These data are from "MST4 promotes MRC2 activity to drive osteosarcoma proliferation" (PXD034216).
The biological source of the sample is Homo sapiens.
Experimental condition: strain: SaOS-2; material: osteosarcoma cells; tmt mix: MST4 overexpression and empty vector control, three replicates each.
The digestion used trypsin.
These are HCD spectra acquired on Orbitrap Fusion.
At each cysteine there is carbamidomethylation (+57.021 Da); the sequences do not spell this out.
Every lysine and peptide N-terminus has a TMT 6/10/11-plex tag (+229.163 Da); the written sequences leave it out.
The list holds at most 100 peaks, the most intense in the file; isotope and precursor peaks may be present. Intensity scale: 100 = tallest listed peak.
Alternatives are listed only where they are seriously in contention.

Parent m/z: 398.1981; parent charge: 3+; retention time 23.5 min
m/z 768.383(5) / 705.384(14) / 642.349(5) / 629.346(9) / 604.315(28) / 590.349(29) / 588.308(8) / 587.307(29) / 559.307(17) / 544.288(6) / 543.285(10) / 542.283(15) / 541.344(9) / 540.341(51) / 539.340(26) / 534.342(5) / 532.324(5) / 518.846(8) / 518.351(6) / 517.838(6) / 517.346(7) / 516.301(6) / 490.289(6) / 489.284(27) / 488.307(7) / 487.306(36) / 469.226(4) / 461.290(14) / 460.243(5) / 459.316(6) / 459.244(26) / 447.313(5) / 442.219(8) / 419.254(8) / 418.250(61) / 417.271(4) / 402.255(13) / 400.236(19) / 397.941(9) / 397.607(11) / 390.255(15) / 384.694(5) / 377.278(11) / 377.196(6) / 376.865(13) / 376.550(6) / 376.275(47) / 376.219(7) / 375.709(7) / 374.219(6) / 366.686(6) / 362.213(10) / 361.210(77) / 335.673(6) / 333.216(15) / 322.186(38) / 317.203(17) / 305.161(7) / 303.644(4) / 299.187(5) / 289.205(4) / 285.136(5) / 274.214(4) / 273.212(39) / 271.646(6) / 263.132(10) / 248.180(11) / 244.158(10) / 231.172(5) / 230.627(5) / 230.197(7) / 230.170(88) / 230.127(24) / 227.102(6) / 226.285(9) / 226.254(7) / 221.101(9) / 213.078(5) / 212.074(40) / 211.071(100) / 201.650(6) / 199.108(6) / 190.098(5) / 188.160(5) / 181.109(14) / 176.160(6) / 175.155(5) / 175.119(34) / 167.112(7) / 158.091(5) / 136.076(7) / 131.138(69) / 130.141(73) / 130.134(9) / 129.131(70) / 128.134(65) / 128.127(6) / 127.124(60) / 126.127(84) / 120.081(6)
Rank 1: MPEM[+15.9949]HFR - very high, 98%
Modified residues: oxidation on M4
Precursor mass error: -0.6 ppm
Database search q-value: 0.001
Protein: Neuroblast differentiation-associated protein AHNAK (AHNAK, Q09666)
Protein positions: 1057-1063
Organism: Homo sapiens
Observed mass: 1191.572 Da
Peak labels: immonium F (120.081), reporter (126.127), reporter (127.124), reporter (128.127), reporter (128.134), reporter (129.131), reporter (130.134), reporter (130.141), reporter (131.138), y1-NH3 (158.091), y1 (175.119), y3^2+ (230.127), tag ion (230.170), y3^2+ iso1 (230.627), tag ion iso1 (231.172), y4-CH4SO^2+ (271.646), y4^2+ (303.644), y2-NH3 (305.161), y2 (322.186), a1 (333.216), b1 (361.210), b1 iso1 (362.213), precursor-CH4SO^3+ (376.865), precursor-CH4SO^3+ iso1 (377.196), y3-NH3 (442.219), y3 (459.244), y3 iso1 (460.243), y4-CH4SO (542.283), y4-CH4SO iso1 (543.285), y4-CH4SO iso2 (544.288), a3 (559.307), b3 (587.307), b3 iso1 (588.308), y6-CH4SO (768.383)